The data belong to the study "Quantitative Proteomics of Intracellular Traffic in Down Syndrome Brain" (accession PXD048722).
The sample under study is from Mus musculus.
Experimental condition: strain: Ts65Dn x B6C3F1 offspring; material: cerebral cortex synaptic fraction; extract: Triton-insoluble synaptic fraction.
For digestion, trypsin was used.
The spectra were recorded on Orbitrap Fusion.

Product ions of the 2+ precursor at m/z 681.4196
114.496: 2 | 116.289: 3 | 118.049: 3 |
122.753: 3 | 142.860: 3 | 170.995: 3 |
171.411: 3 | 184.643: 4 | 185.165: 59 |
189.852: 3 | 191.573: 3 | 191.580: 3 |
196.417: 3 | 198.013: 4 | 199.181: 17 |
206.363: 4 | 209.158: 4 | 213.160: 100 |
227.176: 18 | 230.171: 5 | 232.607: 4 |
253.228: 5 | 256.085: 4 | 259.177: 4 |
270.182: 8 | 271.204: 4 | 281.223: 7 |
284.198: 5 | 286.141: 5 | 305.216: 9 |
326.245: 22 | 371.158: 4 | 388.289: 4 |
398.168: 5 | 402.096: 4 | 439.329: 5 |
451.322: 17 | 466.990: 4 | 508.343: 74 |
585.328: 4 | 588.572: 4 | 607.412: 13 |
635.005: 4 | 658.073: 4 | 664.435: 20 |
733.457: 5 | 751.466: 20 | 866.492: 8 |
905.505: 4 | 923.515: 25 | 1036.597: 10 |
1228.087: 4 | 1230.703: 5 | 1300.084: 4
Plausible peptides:
- VIILGDSGVGK(tmtpro), probability 0.99
Calculated monoisotopic mass: 1360.8251 Da
Precursor error: -0.3 ppm
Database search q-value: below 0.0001
Measured neutral mass: 1360.825 Da
Ion assignments: y(1) at 451.322 | y(2) at 508.343 | y(3) at 607.412 | y(4) at 664.435 | y(5) at 751.466 | y(6) at 866.492 | y(7) at 923.515 | y(8) at 1036.597 | b(2) at 213.160 | b(3) at 326.245 | b(4) at 439.329 | y(5)-H2O at 733.457 | y(7)-H2O at 905.505 | a(2) at 185.165 | internal II-CO at 199.181 | internal II at 227.176 | internal ILG at 284.198 | internal LGD at 286.141 | whole tag at 305.216